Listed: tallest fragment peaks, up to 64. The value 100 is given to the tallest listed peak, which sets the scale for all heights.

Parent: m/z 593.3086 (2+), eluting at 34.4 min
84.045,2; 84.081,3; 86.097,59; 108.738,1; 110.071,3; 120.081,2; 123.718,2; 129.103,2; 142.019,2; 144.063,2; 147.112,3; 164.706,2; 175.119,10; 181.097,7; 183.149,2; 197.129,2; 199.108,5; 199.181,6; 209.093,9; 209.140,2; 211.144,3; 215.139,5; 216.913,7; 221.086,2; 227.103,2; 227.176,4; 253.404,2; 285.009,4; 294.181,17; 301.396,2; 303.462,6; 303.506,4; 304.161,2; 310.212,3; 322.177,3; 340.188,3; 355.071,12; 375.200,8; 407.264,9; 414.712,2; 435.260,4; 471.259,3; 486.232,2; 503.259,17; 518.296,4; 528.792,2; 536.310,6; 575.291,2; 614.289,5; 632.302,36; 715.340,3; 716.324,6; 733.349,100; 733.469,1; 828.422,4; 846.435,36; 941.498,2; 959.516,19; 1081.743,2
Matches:
* EPLLTEQAER, probability 99%
Formula: C50H84N14O19 | Precursor mass error: -0.9 ppm | Intensity explained: 77% | Bonds covered: 9 of 9
Peak annotations: 84.05: imm(E-H2O), 86.10: imm(L/I), 175.12: y1, 183.15: internal-PL-CO, 197.13: internal-LT-H2O, 199.11: a2, 199.18: internal-LL-CO, 209.09: b2-H2O, 211.14: internal-PL, 215.14: internal-LT, 227.10: b2, 227.18: internal-LL, 304.16: y2, 322.18: b3-H2O, 340.19: b3, 375.20: y3, 414.71: y7-H2O++, 435.26: b4-H2O, 471.26: y8-H2O++, 486.23: y4-NH3, 503.26: y4, 528.79: y9++, 536.31: b5-H2O, 614.29: y5-H2O, 632.30: y5, 715.34: y6-H2O, 716.32: y6-NH3, 733.35: y6, 828.42: y7-H2O, 846.44: y7, 959.52: y8

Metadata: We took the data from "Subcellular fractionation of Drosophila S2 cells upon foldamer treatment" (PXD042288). The sample material stems from Drosophila melanogaster. Experimental condition: material: cultured cells; medium: Schneider's Drosophila medium; time: 48 h. The digesting enzyme was trypsin. Instrument = Q Exactive HF; fragmentation = HCD.